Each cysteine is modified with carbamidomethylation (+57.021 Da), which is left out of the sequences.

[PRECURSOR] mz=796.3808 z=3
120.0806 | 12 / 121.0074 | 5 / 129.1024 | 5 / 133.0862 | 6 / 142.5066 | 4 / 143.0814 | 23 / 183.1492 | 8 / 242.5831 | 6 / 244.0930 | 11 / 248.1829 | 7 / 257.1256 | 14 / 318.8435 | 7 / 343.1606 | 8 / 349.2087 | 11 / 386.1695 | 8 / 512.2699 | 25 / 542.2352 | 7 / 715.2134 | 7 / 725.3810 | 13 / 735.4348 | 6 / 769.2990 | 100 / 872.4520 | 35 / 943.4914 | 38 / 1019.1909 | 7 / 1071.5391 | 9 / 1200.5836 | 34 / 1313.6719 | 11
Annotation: 349.2087 -> y3, 512.2699 -> y4, 725.3810 -> y6, 872.4520 -> y7, 943.4914 -> y8, 1071.5391 -> y9, 1200.5836 -> y10, 1313.6719 -> y11, 143.0814 -> b1, 257.1256 -> b2, 386.1695 -> b3, 129.1024 -> y1-18, 244.0930 -> int NE, 120.0806 -> immonium F
Proposed peptide: (+43.01)-VNEFNNNQALEQAFNVYTTK - 85%
Chemical formula: C104H155N29O36
Mass error: +0.7 ppm
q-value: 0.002
Neutral mass: 2386.121 Da

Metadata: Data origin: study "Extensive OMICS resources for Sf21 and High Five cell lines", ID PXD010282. The study's record names Spodoptera frugiperda and Trichoplusia ni. Sample details: strain: High Five; material: cells; extract: tryptic peptides, high pH reversed-phase prefractionated; method: MaxQuant Andromeda peak list, HCD FTMS. Digestion enzyme: trypsin. Fragments with a clear isotope pattern were recalculated as singly charged ions.